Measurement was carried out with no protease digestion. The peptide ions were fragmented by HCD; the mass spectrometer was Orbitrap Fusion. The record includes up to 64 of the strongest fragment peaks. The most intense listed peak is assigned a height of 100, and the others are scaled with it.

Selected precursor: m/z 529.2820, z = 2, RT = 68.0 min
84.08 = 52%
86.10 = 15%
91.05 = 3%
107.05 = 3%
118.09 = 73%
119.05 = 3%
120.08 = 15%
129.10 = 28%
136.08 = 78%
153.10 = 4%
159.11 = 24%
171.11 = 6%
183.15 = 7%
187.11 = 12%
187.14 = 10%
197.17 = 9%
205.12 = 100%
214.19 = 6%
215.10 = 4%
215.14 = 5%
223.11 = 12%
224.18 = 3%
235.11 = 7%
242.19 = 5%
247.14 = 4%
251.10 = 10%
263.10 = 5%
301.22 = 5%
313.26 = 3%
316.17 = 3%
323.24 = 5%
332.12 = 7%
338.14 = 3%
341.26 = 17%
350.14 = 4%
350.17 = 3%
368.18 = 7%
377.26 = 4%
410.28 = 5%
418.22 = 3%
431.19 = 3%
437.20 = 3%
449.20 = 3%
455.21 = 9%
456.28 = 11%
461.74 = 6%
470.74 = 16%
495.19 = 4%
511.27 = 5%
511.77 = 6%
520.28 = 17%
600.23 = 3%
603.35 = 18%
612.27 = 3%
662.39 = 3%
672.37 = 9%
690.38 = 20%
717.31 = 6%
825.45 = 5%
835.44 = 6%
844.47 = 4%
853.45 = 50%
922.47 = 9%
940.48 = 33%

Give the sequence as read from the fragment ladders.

The neutral mass calculated from the precursor m/z 529.2820 and charge 2+ is 1056.549 Da.

From a start of water plus a proton (19.018), the y ions read from the C-terminal end:
y1 118.09: +99.07 = V
y2 205.12: +87.03 = S
y3 368.18: +163.06 = Y
y4 455.21: +87.03 = S
y6 717.31: +262.10 = perhaps D + F, or M + M (order unknown)
Beyond the last y ion, up to the whole peptide (MH+): 340.25 = an open gap

b series, read from the N-terminus, beginning at a proton (1.007):
b2 242.19: +241.18 = perhaps K + L/I (order unknown)
b3 341.26: +99.07 = V
b4 456.28: +115.02 = D
b5 603.35: +147.07 = F
b6 690.38: +87.03 = S
b7 853.45: +163.07 = Y
b8 940.48: +87.03 = S
From the end of the b ladder to the whole peptide (MH+, less water): 99.07 = V

Partial sequence: (241.18 Da)VDFSYSV.

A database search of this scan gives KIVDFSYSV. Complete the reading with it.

241.18 = KI (calculated 241.179)
Its calculated mass is 1056.549 Da, and the precursor gives 1056.549.

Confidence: high
Peak assignments: immonium K-17 = 84.08; immonium L/I = 86.10; y1 = 118.09; immonium F = 120.08; immonium Y = 136.08; y2-18 = 187.11; y2 = 205.12; a2 = 214.19; int(VD) = 215.10; int(SY-28) = 223.11; b2-18 = 224.18; int(FS) = 235.11; b2 = 242.19; int(SY) = 251.10; int(DF) = 263.10; a3 = 313.26; b3-18 = 323.24; int(DFS-18) = 332.12; int(SYS) = 338.14; b3 = 341.26; int(DFS) = 350.14; y3-18 = 350.17; y3 = 368.18; b7-18^2+ = 418.22; y4-18 = 437.20; int(VDFS) = 449.20; y4 = 455.21; b4 = 456.28; b8-18^2+ = 461.74; b8^2+ = 470.74; parent-18^2+ = 520.28; b5 = 603.35; a6 = 662.39; b6-18 = 672.37; b6 = 690.38; y6 = 717.31; a7 = 825.45; b7-18 = 835.44; b7 = 853.45; b8-18 = 922.47; b8 = 940.48